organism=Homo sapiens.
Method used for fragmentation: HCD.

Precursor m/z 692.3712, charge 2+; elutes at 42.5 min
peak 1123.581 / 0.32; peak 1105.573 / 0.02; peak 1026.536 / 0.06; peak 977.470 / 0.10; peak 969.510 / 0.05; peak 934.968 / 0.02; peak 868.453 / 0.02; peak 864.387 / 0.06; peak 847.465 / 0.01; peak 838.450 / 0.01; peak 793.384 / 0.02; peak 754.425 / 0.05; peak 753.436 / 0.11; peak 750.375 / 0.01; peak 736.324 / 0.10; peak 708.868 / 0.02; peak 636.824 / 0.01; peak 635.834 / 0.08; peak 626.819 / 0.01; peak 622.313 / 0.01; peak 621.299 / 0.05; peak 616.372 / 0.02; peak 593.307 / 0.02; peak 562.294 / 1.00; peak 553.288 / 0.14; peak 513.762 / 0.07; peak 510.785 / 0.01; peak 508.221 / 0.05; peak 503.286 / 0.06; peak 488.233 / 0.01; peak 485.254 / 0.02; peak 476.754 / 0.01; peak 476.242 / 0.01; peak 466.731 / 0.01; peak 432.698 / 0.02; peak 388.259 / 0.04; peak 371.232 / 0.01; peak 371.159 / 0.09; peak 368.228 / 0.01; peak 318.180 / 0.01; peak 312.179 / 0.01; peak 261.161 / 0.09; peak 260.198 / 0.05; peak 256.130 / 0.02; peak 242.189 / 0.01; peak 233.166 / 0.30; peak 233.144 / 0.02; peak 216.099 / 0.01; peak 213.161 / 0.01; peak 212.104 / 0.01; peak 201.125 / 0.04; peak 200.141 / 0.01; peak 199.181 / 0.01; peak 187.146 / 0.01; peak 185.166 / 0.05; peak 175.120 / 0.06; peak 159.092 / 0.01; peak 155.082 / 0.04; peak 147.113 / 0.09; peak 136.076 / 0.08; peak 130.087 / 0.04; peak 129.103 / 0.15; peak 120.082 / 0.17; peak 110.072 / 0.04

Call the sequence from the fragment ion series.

Neutral precursor mass: 1382.728 Da, from m/z 692.3712 at charge 2+.

y ladder from the C-terminus, baseline water + proton = 19.018:
y1 147.113: +128.095 = K
y2 260.198: +113.085 = L/I
y3 388.259: +128.061 = Q
y4 503.286: +115.027 = D
y5 616.372: +113.086 = L/I
y6 753.436: +137.064 = H
y7 868.453: +115.017 = D
y8 969.510: +101.057 = T
y9 1026.536: +57.026 = G
y10 1123.581: +97.045 = P
From the last y ion to the whole peptide (MH+): 260.15 = a gap that may be F + L/I (this step gives no order)

Result: [260.15 Da]PGTDHLDQLK, incomplete where a mass is shown. Mass does not tell L from I, so L stands for either.

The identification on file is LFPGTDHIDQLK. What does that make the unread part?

Gap 260.15 -> LF (260.152)
The whole peptide comes to 1382.719 Da, against 1382.728 measured.

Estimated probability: 0.99
Ion assignments: 110.072: imm. H | 120.082: imm. F | 129.103: y1-H2O | 130.087: y1-NH3 | 147.113: y1 | 155.082: internal-PG | 233.166: a2 | 242.189: y2-H2O | 256.130: internal-PGT | 260.198: y2 | 261.161: b2 | 371.159: internal-PGTD | 371.232: y3-NH3 | 388.259: y3 | 476.242: y8-H2O^2 | 485.254: y8^2 | 503.286: y4 | 508.221: internal-PGTDH | 513.762: y9^2 | 553.288: y10-H2O^2 | 562.294: y10^2 | 616.372: y5 | 621.299: internal-PGTDHI | 626.819: y11-H2O^2 | 635.834: y11^2 | 750.375: b7-H2O | 753.436: y6 | 868.453: y7 | 969.510: y8 | 1026.536: y9 | 1105.573: y10-H2O | 1123.581: y10